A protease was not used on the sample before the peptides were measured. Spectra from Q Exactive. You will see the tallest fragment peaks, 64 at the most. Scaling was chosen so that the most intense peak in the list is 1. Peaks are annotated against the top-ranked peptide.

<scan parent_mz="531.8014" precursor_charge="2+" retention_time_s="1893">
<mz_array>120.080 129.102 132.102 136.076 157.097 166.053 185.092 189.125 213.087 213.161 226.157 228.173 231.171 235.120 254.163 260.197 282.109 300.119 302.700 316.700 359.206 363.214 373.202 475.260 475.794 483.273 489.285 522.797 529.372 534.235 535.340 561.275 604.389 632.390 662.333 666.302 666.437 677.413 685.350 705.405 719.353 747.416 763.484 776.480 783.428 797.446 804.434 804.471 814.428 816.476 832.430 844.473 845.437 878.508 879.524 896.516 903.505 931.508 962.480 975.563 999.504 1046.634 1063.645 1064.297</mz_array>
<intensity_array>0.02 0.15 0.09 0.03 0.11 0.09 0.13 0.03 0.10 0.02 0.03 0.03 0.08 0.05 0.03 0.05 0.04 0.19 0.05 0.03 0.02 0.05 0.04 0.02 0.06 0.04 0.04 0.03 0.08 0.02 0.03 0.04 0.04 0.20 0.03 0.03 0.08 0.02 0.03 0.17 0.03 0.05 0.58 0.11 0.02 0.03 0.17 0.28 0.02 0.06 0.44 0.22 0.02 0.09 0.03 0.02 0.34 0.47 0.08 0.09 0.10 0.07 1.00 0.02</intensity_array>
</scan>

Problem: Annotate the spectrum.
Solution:
m/z 132.102: y1+
m/z 157.097: a2+
m/z 185.092: b2+
m/z 213.161: y2-H2O+
m/z 231.171: y2+
m/z 282.109: b3-H2O+
m/z 300.119: b3+
m/z 363.214: int. PHK
m/z 522.797: prec-H2O++
m/z 529.372: y5+
m/z 534.235: b5+
m/z 632.390: int. PHKGLV
m/z 662.333: b6+
m/z 666.437: y6+
m/z 719.353: b7+
m/z 763.484: y7+
m/z 804.434: a8+
m/z 814.428: b8-H2O+
m/z 832.430: b8+
m/z 878.508: y8+
m/z 903.505: a9+
m/z 931.508: b9+
m/z 975.563: y9+

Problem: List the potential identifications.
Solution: SPDPHKGLVL
Match confidence: 0.99
Other contenders: none in contention

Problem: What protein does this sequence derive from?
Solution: Coronin-7 (CORO7, P57737), residues 775 to 784.

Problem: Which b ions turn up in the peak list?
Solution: b2, b3, b5, b6, b7, b8 and b9.

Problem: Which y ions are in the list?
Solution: y1, y2, y5, y6, y7, y8 and y9.

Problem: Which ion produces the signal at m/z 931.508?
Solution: The peak at m/z 931.508 is the ion b9+, which here means the first 9 residues (SPDPHKGLV), charge 1+.